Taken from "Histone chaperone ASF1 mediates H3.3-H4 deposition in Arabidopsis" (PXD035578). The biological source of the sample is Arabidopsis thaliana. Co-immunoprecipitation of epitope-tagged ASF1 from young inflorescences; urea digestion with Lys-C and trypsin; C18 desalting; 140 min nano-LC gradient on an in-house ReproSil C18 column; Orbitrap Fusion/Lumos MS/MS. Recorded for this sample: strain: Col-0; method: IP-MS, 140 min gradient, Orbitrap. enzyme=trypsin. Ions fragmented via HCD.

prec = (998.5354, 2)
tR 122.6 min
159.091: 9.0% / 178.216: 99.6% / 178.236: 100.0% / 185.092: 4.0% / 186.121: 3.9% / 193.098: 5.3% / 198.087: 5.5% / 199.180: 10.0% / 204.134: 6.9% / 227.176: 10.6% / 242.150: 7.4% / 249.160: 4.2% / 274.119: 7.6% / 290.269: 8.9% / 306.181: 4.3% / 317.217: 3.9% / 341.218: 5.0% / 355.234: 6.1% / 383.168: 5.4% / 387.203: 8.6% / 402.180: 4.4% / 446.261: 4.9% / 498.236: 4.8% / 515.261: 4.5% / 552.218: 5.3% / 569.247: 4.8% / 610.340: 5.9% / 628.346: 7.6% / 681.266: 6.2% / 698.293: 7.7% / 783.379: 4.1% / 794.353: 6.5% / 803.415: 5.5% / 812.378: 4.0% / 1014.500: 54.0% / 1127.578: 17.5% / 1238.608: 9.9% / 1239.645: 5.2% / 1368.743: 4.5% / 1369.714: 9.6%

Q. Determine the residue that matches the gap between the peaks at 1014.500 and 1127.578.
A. Peak-to-peak difference 113.078; matches leucine or isoleucine (L/I), residue mass 113.084.

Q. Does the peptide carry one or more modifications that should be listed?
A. The answer is no.

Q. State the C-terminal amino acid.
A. Lysine (K).

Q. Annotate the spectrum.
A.
mz,ion
204.134,y2
317.217,y3
446.261,y4
1014.500,y9
1127.578,y10
227.176,b2
355.234,b3
628.346,b5
1238.608,y11-NH3
610.340,b5-H2O
199.180,a2
383.168,internal PNGN
387.203,internal SWI
402.180,internal QSW
515.261,internal LQSW
569.247,internal PNGNW
698.293,internal PNGNWE
159.091,imm W

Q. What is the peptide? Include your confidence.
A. ILQSWIQLPNGNWELGK - 99%

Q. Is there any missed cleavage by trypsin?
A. The peptide contains none.

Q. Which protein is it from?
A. Myosin-1 (VIII-1, Q9LHE9), residues 114 to 130; number of other genes with the same peptide: 4.